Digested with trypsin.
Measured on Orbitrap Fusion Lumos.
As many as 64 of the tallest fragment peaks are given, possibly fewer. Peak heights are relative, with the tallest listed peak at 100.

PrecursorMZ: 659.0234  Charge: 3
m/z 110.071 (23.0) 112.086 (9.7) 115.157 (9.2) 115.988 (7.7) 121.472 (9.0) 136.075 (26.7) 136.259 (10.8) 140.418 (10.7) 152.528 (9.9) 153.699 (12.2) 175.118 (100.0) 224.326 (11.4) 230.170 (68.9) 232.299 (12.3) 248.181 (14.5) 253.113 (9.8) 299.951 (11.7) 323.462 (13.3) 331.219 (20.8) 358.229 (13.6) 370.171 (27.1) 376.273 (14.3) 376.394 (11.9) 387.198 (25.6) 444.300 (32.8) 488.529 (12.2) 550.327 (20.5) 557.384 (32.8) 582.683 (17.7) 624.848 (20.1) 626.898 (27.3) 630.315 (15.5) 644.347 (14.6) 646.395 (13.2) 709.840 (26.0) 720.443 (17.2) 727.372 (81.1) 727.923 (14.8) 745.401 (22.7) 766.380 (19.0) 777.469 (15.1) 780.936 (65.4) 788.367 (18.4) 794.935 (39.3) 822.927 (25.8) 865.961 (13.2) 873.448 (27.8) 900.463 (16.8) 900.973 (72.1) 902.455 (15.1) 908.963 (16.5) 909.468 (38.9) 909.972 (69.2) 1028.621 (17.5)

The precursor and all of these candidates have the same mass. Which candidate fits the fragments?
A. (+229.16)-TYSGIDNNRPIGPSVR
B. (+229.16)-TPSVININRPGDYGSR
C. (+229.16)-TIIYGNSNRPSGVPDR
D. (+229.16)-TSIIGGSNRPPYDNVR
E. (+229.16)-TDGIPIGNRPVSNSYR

C, (+229.16)-TIIYGNSNRPSGVPDR.

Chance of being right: 0.99
Annotation: 112.086 -> immonium R-NH3 | 136.075 -> immonium Y | 175.118 -> y1 | 230.170 -> whole tag | 331.219 -> b1 | 370.171 -> y3-NH3 | 387.198 -> y3 | 444.300 -> b2 | 557.384 -> b3 | 624.848 -> b9(2+) | 630.315 -> y6 | 709.840 -> y13(2+) | 720.443 -> b4 | 727.372 -> y7 | 745.401 -> b12(2+) | 766.380 -> y14(2+) | 777.469 -> b5 | 794.935 -> b13(2+) | 822.927 -> y15(2+) | 900.973 -> b15(2+)